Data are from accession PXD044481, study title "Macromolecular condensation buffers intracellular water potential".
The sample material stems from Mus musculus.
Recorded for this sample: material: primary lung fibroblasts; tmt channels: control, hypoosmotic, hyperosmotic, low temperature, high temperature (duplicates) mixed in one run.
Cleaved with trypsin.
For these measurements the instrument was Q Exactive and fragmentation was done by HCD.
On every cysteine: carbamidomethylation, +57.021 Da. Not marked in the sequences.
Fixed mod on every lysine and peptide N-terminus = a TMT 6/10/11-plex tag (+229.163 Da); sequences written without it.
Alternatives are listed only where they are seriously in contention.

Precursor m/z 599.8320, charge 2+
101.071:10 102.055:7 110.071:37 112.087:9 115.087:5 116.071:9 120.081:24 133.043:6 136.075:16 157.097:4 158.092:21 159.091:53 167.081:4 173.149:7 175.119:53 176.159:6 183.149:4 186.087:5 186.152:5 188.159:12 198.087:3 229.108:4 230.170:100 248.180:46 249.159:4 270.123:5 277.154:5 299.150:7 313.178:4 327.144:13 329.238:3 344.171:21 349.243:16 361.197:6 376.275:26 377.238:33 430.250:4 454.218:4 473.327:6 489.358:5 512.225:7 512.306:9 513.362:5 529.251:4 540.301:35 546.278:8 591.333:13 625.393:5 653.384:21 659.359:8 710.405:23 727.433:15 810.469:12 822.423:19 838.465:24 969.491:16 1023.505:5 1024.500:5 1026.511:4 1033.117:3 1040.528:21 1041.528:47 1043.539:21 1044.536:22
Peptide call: FYLGQWR [near certain]
Monoisotopic mass: 1197.6498 Da; Share of listed intensity explained: 56%; Bonds covered: 6 of 6; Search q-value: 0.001; Source protein: TM2 domain-containing protein 3 (Tm2d3, Q8BJ83); Residues whose order the peaks leave open: none
Matched peaks:
101.071 10 immonium Q
102.055 7 none
110.071 37 none
112.087 9 immonium R-NH3
115.087 5 none
116.071 9 none
120.081 24 immonium F
133.043 6 none
136.075 16 immonium Y
157.097 4 none
158.092 21 y1-NH3
159.091 53 immonium W
167.081 4 none
173.149 7 none
175.119 53 y1
176.159 6 none
183.149 4 none
186.087 5 int GQ
186.152 5 none
188.159 12 none
198.087 3 none
229.108 4 none
230.170 100 intact tag
248.180 46 none
249.159 4 int YL-CO
270.123 5 none
277.154 5 int YL
299.150 7 none
313.178 4 none
327.144 13 none
329.238 3 none
344.171 21 y2-NH3
349.243 16 a1
361.197 6 y2
376.275 26 none
377.238 33 b1
430.250 4 none
454.218 4 none
473.327 6 none
489.358 5 none
512.225 7 none
512.306 9 a2
513.362 5 none
529.251 4 y4-NH3
540.301 35 b2
546.278 8 y4
591.333 13 none
625.393 5 a3
653.384 21 b3
659.359 8 y5
710.405 23 b4
727.433 15 none
810.469 12 a5
822.423 19 y6
838.465 24 b5
969.491 16 none
1023.505 5 none
1024.500 5 none
1026.511 4 none
1033.117 3 none
1040.528 21 none
1041.528 47 none
1043.539 21 none
1044.536 22 none